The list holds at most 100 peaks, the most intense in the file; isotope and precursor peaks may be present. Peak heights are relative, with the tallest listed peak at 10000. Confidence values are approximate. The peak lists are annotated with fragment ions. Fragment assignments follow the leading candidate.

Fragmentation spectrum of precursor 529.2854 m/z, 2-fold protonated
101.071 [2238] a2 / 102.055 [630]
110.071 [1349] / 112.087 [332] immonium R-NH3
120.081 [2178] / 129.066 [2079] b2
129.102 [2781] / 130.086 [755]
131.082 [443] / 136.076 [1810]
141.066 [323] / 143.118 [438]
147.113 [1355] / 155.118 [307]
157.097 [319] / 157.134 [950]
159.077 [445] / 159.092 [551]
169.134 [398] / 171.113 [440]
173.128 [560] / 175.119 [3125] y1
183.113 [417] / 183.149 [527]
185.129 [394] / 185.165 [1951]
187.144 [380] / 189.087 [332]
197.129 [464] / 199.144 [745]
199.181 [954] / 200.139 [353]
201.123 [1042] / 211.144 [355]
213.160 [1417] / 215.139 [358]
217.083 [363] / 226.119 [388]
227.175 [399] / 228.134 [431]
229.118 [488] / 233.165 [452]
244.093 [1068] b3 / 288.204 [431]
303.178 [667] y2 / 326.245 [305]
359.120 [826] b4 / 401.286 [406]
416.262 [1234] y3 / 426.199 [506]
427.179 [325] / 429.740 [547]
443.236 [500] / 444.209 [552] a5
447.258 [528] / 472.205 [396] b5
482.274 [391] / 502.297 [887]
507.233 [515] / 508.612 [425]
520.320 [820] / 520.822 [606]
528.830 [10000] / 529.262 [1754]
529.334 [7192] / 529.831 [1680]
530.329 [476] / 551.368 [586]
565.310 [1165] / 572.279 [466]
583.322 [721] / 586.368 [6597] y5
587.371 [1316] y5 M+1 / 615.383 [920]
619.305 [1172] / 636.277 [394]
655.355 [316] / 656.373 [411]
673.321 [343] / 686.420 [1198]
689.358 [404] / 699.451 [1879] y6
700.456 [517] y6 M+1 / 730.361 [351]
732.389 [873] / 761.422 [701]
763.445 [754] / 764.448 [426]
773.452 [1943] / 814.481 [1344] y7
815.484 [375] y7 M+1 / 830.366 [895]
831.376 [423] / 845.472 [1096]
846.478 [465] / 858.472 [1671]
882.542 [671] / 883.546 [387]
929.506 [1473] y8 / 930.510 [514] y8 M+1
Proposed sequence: GADDLGLIQR [99%]
Modifications: none | Formula: C44H76N14O16 | Theoretical neutral mass: 1056.5564 Da | Cleavages seen: 7 of 9 | Precursor neutral mass: 1056.556 Da | Cleavage: one end was not made by the enzyme | Order not fixed by the main ion series: G1-A2, G6-L7

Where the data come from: Digestion protease: trypsin. These are HCD spectra acquired on Orbitrap Exploris 480.